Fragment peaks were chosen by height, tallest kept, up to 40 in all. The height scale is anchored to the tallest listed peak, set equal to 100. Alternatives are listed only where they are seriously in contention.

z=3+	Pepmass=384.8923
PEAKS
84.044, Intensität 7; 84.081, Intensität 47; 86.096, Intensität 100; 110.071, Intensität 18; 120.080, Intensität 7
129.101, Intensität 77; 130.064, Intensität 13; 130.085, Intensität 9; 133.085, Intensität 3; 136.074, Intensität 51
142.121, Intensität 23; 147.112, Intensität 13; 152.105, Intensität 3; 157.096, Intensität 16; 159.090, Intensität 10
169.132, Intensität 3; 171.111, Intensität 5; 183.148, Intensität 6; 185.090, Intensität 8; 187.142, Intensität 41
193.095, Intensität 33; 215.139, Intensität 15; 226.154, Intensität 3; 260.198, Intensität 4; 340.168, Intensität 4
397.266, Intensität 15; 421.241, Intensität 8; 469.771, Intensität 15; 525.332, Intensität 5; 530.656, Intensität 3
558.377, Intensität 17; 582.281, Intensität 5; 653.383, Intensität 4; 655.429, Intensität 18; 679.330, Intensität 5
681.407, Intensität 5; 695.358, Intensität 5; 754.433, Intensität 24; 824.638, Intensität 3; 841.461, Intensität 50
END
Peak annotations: 84.044: immonium Q-NH3 | 84.081: immonium K-NH3 | 86.096: immonium L/I | 110.071: immonium H | 129.101: y1-H2O | 130.085: y1-NH3 | 147.112: y1 | 187.142: a2 | 215.139: b2 | 260.198: y2 | 397.266: y3 | 421.241: y7^2 | 469.771: y8^2 | 525.332: y4 | 653.383: y5 | 679.330: int(PSTQQH) | 754.433: y6 | 841.461: y7
Putative peptide: ITPSTQQHLK
Est. probability: 0.99
Modified residues: none
Molecular formula: C50H85N15O16
Precursor error: +21.8 ppm
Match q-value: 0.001

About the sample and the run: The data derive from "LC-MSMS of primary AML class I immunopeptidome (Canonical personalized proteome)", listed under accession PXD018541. Sample from Homo sapiens. Conditions of this sample: material: leukemic blasts; clinical group: acute myeloid leukemia; extract: MHC class I peptides. Data were acquired on peptides that had not been treated with a protease. Recorded on Q Exactive HF.